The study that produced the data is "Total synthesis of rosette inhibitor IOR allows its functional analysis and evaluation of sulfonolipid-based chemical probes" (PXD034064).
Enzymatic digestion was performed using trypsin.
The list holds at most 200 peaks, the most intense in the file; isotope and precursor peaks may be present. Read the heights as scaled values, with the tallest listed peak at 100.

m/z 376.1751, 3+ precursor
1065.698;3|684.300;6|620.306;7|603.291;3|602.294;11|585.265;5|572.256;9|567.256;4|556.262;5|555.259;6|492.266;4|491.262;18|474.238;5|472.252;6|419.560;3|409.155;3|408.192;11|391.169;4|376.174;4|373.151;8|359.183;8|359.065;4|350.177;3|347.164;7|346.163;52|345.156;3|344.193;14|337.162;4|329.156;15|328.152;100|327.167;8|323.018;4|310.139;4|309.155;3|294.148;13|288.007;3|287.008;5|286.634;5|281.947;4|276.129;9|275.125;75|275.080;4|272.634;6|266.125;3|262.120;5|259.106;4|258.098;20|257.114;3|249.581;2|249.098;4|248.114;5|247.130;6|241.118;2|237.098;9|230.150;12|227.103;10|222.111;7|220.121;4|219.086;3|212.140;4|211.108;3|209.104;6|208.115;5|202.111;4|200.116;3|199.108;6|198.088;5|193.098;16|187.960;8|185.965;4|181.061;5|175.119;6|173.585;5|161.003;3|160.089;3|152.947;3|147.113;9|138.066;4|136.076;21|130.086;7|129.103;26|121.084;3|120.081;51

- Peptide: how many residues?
  Residues: 9.

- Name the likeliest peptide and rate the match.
  HHAPEFNM[Oxidation]K
Match probability: 99%

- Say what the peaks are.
  imm F at 120.08, imm F isotope at 121.08, y_1-H2O at 129.10, y_1-NH3 at 130.09, b_2 2+ at 138.07, y_1 at 147.11, b_3 2+ at 173.59, PE-CO internal at 199.11, HA internal at 209.10, b_4 2+ at 222.11, PE internal at 227.10, y_2-CH4SO at 230.15, a_2 at 247.13, b_2-H2O at 257.11, FN internal at 262.12, b_2 at 275.13, b_2 isotope at 276.13, b_5 2+ at 286.63, y_2 at 294.15, b_3-H2O at 328.15, b_3-H2O isotope at 329.16, y_3-CH4SO at 344.19, b_3 at 346.16, b_3 isotope at 347.16, p 3+ at 376.17, y_3-NH3 at 391.17, y_3 at 408.19, FNM[Oxidation] internal at 409.16, y_4-CH4SO at 491.26, y_4-CH4SO isotope at 492.27, y_4 at 555.26, y_4 isotope at 556.26, b_5 at 572.26, y_5-CH4SO at 620.31, y_5 at 684.30

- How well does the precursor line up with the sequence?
  Error in ppm: +0.8 (calculated m/z 376.1748).